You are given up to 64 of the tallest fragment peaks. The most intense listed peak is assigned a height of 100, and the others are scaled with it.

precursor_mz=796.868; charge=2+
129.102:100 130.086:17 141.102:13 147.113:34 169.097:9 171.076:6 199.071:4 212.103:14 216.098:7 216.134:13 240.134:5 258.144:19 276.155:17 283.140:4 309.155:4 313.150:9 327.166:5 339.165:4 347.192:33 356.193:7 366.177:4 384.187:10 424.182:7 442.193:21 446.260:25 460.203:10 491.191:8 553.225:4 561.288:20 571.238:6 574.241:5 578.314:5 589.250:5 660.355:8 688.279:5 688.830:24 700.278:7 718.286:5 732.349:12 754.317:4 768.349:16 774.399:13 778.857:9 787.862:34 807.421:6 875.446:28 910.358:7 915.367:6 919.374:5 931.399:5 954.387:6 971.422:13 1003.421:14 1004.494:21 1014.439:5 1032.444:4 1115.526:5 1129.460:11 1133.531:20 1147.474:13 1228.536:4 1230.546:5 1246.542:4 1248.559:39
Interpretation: ESKDEETNVDVAEK
ID confidence: 99%
Formula: C64H105N17O30; Share of listed intensity explained: 75%; Cleavages seen: 13 of 13; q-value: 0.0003; Measured neutral mass: 1591.721 Da; Order not fixed by the main ion series: none
Ions assigned:
129.102	y1-H2O
130.086	y1-NH3
147.113	y1
199.071	b2-H2O
216.098	int TN
216.134	int SK
258.144	y2-H2O
276.155	y2
327.166	b3-H2O
347.192	y3
442.193	b4-H2O
446.260	y4
460.203	b4
561.288	y5
571.238	b5-H2O
574.241	b10 2+
589.250	b5
660.355	y6
688.830	y12 2+
700.278	b6-H2O
718.286	b6
732.349	y13 2+
774.399	y7
787.862	precursor-H2O 2+
875.446	y8
915.367	b8-H2O
1004.494	y9
1014.439	b9-H2O
1032.444	b9
1115.526	y10-H2O
1129.460	b10-H2O
1133.531	y10
1147.474	b10
1228.536	b11-H2O
1230.546	y11-H2O
1246.542	b11
1248.559	y11

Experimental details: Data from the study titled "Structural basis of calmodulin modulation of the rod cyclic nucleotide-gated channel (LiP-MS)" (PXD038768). organism=Bos taurus. Sample conditions: material: rod outer segment membranes. Proteins were digested with trypsin. Mass spectrometer Orbitrap Exploris 480, fragmentation HCD.